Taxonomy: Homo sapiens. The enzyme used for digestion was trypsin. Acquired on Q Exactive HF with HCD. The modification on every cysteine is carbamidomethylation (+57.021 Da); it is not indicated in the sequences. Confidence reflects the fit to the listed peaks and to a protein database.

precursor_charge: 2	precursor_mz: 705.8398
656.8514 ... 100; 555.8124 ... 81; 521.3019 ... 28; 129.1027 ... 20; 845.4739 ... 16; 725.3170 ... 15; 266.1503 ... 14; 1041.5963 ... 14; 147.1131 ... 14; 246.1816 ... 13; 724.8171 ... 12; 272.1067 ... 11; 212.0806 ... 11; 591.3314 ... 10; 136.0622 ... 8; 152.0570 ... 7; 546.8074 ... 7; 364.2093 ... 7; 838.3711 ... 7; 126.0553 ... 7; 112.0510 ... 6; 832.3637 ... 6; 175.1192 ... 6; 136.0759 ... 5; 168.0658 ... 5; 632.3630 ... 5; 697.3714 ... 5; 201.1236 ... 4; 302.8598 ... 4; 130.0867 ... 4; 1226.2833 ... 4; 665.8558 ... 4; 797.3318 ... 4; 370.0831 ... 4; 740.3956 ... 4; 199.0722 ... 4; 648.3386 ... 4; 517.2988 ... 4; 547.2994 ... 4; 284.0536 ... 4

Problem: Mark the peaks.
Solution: [(147.1131, "y1"), (246.1816, "y2"), (632.3630, "y5"), (845.4739, "y7"), (1041.5963, "y9"), (521.3019, "y9²⁺"), (370.0831, "b3"), (129.1027, "y1-H2O"), (130.0867, "y1-NH3"), (555.8124, "y10-H3PO4²⁺"), (591.3314, "y11-H3PO4²⁺"), (272.1067, "b3-H3PO4"), (656.8514, "parent-H3PO4²⁺")]

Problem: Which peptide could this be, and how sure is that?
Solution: MAS[Phospho]PVNVKEEVK 99%

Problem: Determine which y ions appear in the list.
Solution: y1, y2, y5, y7 and y9.

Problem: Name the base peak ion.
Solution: The ion at m/z 656.8514 is parent-H3PO4²⁺, corresponding to the whole peptide after loss of phosphoric acid.

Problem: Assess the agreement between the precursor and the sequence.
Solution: From the calculated m/z, 705.8386, an error of +1.8 ppm follows.